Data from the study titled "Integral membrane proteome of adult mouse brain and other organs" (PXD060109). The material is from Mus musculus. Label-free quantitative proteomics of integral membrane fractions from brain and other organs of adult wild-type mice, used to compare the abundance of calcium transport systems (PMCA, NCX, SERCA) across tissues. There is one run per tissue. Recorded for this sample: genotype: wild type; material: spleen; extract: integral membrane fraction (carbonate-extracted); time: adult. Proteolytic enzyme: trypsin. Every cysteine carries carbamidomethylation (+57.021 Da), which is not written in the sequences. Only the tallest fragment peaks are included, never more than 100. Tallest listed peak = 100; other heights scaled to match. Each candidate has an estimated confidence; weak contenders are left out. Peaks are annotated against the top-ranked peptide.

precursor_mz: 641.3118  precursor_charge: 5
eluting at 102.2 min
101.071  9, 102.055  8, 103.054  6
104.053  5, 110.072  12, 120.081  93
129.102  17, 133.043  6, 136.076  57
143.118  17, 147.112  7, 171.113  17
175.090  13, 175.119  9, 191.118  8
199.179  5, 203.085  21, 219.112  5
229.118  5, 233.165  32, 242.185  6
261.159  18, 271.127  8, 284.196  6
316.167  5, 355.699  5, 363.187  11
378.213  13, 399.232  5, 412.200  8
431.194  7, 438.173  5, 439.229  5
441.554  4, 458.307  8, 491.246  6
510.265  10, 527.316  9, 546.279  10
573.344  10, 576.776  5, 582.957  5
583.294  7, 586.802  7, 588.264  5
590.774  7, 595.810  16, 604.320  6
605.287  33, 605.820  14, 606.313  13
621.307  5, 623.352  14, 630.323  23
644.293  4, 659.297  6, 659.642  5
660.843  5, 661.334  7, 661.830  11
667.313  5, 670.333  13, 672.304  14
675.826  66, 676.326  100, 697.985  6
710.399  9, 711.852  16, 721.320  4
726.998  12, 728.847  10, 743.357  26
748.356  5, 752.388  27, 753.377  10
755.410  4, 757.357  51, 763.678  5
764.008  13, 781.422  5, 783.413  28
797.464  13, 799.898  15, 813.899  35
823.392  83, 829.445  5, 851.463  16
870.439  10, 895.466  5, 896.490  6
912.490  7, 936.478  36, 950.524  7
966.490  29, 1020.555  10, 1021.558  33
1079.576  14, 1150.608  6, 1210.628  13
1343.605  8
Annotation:
m/z 175.12: y1
m/z 458.31: y4
m/z 573.34: y5
m/z 710.40: y6
m/z 355.70: y6^2+
m/z 781.42: y7
m/z 895.47: y8
m/z 1210.63: y11
m/z 605.82: y11^2+
m/z 582.96: y16^3+
m/z 621.31: y17^3+
m/z 659.64: y18^3+
m/z 697.99: y19^3+
m/z 727.00: y20^3+
m/z 261.16: b2
m/z 670.33: b6
m/z 783.41: b7
m/z 896.49: b8
m/z 728.85: b13^2+
m/z 439.23: y8-H2O^2+
m/z 660.84: y12-H2O^2+
m/z 661.33: y12-NH3^2+
m/z 605.29: b11-NH3^2+
m/z 233.17: a2
m/z 284.20: int VLA
m/z 438.17: int GDHQ
m/z 101.07: imm Q
m/z 110.07: imm H
m/z 120.08: imm F
m/z 583.29: y16^3+ M+1
Putative peptide: LFGHSQLLQSDDDVGDHQPFANAHDVLAR
Match confidence: 0.99
Could also be: none in contention
PTMs: none
Molecular formula: C139H208N42O46
Calculated monoisotopic mass: 3201.5228 Da
Precursor error: -0.1 ppm
Protein: Transmembrane protein 9B (Tmem9b, Q9JJR8)
Taxon: Mus musculus
Measured neutral mass: 3201.523 Da
Looks chimeric with: MALDVEIATYR/2 at m/z 641.33, with b2 203.09, b3 316.17, b4 431.19, y4 510.27, y5 623.35, y6 752.39, y7 851.46, y8 966.49, y9 1079.58, y10 1150.61